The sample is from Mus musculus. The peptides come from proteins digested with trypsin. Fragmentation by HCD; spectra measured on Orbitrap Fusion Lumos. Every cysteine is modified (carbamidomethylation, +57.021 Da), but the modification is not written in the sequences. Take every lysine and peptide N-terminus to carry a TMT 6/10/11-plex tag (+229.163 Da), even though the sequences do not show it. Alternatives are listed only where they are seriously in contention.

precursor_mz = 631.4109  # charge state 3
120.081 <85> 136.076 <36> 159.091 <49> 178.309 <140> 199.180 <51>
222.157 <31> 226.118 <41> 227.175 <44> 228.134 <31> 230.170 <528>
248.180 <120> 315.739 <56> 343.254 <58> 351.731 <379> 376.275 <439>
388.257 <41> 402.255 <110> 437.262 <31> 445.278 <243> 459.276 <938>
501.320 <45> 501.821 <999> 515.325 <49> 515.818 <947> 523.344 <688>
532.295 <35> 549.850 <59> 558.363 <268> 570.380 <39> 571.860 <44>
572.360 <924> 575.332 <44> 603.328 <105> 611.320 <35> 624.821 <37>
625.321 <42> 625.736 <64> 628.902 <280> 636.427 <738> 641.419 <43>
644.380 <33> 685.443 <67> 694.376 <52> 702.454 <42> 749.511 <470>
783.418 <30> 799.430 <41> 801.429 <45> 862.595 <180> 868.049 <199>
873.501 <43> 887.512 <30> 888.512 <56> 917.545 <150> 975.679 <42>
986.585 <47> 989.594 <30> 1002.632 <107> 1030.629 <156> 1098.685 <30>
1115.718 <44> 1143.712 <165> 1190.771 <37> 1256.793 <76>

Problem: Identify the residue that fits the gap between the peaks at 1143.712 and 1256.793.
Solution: The residue mass of leucine or isoleucine (L/I) is 113.084, which matches the gap of 113.081.

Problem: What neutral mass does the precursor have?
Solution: The value is 1891.211 Da, the product of (m/z − 1.00728) and 3.

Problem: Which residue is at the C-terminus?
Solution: K, lysine.

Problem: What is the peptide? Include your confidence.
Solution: KDTNLLILFK
Est. probability: 99%

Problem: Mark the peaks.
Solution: 120.081: F immonium | 199.180: LL-28 internal | 227.175: LL internal | 228.134: NL internal | 230.170: intact tag | 351.731: b2(2+) | 376.275: y1 | 402.255: b3(2+) | 459.276: b4(2+) | 515.818: b5(2+) | 523.344: y2 | 572.360: b6(2+) | 625.736: parent-17(3+) | 628.902: b7(2+) | 636.427: y3 | 685.443: b8(2+) | 702.454: b2 | 749.511: y4 | 862.595: y5 | 917.545: b4 | 975.679: y6 | 1002.632: a5 | 1030.629: b5 | 1115.718: a6 | 1143.712: b6 | 1190.771: y8 | 1256.793: b7

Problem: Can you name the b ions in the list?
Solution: b2, b3, b4, b5, b6, b7 and b8.

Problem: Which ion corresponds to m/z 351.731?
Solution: m/z 351.731 is labelled b2(2+), which refers to the first 2 residues (KD), charge 2+.

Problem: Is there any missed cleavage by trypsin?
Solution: The sequence shows 1: after K1.